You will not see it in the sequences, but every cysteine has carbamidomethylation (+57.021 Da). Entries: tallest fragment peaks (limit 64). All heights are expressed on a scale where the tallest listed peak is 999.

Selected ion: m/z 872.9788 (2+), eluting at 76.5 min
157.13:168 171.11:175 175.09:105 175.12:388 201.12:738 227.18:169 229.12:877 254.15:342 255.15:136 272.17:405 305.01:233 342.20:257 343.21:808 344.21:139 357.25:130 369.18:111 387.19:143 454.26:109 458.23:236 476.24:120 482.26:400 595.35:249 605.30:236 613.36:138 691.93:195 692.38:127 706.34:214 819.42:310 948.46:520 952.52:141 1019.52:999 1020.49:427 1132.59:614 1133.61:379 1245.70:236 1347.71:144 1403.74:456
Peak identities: 171.11 (internal-IG) | 175.12 (y1) | 201.12 (a2) | 229.12 (b2) | 255.15 (y2-NH3) | 272.17 (y2) | 342.20 (b3) | 343.21 (y3) | 458.23 (y4) | 482.26 (b5-H2O) | 595.35 (b6-H2O) | 605.30 (y5) | 613.36 (b6) | 706.34 (y6) | 819.42 (y7) | 948.46 (y8) | 1019.52 (y9) | 1132.59 (y10) | 1245.70 (y11) | 1403.74 (y13)
Assignment: DLIGTLLAELTFDAPR (99%)
Calculated monoisotopic mass: 1743.9407 Da
Share of listed intensity explained: 72%
Cleavages seen: 13 of 15
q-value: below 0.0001
Measured neutral mass: 1743.943 Da

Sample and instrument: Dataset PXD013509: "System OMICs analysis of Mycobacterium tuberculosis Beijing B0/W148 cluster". Derived from Mycobacterium tuberculosis. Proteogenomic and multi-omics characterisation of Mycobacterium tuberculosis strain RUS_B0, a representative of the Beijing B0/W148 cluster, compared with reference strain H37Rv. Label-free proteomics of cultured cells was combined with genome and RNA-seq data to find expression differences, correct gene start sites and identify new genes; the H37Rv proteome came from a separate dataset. Recorded for this sample: material: cells; medium: Middlebrook 7H9 with OADC; extract: whole-cell lysate, in-gel trypsin digest. Proteins were cut into peptides with trypsin. The instrument was Q Exactive.